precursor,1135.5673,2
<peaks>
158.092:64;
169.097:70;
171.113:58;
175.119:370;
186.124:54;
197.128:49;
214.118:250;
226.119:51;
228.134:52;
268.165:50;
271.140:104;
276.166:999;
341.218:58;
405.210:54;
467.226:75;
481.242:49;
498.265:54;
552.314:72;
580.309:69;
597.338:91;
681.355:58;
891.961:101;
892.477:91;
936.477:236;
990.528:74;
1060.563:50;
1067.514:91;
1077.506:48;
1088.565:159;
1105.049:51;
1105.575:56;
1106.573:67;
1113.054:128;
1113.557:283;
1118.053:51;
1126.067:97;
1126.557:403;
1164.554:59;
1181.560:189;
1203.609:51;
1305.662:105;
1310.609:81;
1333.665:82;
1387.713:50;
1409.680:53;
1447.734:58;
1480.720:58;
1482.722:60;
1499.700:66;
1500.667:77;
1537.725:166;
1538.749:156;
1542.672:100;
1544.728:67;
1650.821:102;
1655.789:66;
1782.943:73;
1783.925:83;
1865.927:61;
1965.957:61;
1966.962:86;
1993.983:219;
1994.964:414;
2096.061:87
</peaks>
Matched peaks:
175.119  y1 +R
276.166  y2 +T
405.210  y3 +E
1409.680  y10
1865.927  b15
1994.964  b16 +E
158.092  y1-NH3
1538.749  y11-H2O
467.226  b5-NH3
681.355  b12-H2O(2+)
1966.962  a16
1126.557  p-H2O(2+)
Shortlist: {"AQLGNETFKSFRWWNETR": 0.60}

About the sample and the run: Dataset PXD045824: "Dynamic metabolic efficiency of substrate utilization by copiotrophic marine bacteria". Species in the dataset: Alteromonas macleodii and Ruegeria pomeroyi DSS-3. Sample details: strain: DSS-3; material: cells; medium: glucose + acetate. Proteolytic enzyme: trypsin. Measurements were performed with Orbitrap Fusion as the instrument.